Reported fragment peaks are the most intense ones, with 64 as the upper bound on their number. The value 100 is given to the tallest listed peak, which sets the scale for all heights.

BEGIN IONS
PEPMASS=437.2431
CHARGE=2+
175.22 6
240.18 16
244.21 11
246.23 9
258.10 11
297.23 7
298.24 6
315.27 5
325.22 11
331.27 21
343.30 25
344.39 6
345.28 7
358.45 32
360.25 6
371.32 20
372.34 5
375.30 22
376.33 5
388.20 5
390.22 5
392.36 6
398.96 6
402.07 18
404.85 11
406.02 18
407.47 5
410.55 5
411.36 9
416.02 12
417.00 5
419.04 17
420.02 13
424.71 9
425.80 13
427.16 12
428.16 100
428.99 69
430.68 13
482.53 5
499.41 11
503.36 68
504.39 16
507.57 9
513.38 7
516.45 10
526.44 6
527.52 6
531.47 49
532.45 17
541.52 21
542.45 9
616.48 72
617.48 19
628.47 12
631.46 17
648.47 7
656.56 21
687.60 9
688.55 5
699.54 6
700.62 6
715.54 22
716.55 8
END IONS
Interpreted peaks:
175.22	y1
246.23	y2
375.30	y3
503.36	y4
616.48	y5
715.54	y6
358.45	y6 2+
258.10	b3
371.32	b4
499.41	b5
628.47	b6
699.54	b7
240.18	b3-H2O
428.16	parent-H2O 2+
372.34	b4 M+1
376.33	y3 M+1
504.39	y4 M+1
617.48	y5 M+1
716.55	y6 M+1
Putative IDs:
  ASVLQEAR: very high
Modifications: none
Precursor mass error: +0.1 ppm
Intensity explained: 45%
Bond coverage: 6 of 7
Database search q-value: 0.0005
Precursor neutral mass: 872.472 Da

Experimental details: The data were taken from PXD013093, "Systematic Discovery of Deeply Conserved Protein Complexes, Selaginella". Species: Selaginella moellendorffii. Recorded for this sample: run type: fraction series; material: green tissue; extract: native protein extract, size exclusion chromatography; fraction: SEC fraction 06. Proteolytic enzyme: trypsin. Measured on Orbitrap Fusion Lumos. Fragment masses are of low resolution, good to about 0.5 m/z.